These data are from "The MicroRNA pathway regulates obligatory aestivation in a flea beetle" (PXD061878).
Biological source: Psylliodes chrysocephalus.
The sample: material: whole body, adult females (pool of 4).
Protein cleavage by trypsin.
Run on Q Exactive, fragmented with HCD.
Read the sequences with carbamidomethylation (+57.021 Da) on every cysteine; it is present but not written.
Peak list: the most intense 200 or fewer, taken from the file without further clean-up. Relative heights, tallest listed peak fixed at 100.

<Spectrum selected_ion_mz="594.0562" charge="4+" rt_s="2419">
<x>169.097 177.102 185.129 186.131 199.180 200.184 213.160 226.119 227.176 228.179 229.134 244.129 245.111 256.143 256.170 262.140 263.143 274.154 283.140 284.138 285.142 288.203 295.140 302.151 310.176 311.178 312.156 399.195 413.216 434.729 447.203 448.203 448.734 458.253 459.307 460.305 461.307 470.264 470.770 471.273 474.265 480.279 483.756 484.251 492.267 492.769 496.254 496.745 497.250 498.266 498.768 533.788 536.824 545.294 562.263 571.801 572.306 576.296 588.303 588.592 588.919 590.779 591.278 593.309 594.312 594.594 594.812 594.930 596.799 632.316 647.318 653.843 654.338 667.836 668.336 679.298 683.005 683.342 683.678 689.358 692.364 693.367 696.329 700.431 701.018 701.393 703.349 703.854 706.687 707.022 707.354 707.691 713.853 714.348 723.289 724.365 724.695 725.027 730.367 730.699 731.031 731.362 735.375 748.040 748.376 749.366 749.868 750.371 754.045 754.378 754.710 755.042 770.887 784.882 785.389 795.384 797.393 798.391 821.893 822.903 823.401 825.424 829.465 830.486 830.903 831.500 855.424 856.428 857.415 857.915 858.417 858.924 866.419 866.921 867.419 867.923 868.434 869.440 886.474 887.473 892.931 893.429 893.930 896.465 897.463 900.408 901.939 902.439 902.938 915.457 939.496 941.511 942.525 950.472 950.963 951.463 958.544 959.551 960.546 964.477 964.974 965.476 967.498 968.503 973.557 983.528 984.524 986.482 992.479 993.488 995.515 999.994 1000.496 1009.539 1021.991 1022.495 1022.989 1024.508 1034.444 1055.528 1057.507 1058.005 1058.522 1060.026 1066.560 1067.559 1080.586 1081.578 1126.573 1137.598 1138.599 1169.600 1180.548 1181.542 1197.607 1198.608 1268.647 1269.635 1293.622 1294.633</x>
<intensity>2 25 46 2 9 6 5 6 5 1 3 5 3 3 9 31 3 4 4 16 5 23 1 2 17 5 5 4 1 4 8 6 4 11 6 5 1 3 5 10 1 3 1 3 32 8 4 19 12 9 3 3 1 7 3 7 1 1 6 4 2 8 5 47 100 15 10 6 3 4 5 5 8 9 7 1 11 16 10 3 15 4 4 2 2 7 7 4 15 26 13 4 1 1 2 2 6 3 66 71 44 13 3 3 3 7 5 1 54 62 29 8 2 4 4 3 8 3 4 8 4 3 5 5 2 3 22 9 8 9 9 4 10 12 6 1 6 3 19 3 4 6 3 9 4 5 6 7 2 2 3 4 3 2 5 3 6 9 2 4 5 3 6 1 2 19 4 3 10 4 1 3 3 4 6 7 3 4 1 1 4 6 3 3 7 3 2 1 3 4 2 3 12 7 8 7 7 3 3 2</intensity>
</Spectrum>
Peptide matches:
1. IAAASARPENVIGMHYFSPVDK: 99%
PTMs: none
Chemical formula: C106H165N29O31S
Calculated monoisotopic mass: 2372.1947 Da
Backbone bonds with an ion: 13 of 21
Species: Psylliodes chrysocephalus
Measured neutral mass: 2372.196 Da
Peak labels:
b2 185.13
b2 M+1 186.13
int VI 213.16
y2-H2O 244.13
y2-NH3 245.11
b3 256.17
y2 262.14
y2 M+1 263.14
int IGM 302.15
int PVD 312.16
y8++ 496.75
int RPEN 497.25
y5 545.29
y9++ 562.26
y10++ 590.78
y10++ M+1 591.28
y11++ 647.32
y18+++ 683.01
y18+++ M+1 683.34
y18+++ M+2 683.68
y6 692.36
y6 M+1 693.37
y19+++ 706.69
y19+++ M+1 707.02
y19+++ M+2 707.35
y19+++ M+3 707.69
y20+++ 730.37
y20+++ M+1 730.70
y20+++ M+2 731.03
y20+++ M+3 731.36
y21+++ 754.05
y21+++ M+1 754.38
y21+++ M+2 754.71
y21+++ M+3 755.04
y7 855.42
y7 M+1 856.43
y15-H2O++ 857.92
y15-H2O++ M+1 858.42
y15-H2O++ M+2 858.92
y15++ 866.92
y15++ M+1 867.42
y15++ M+2 867.92
b10-NH3 964.48
b10-NH3 M+1 965.48
y8 992.48
y8 M+1 993.49
b11 1080.59
y10 1180.55
y10 M+1 1181.54
y11 1293.62
y11 M+1 1294.63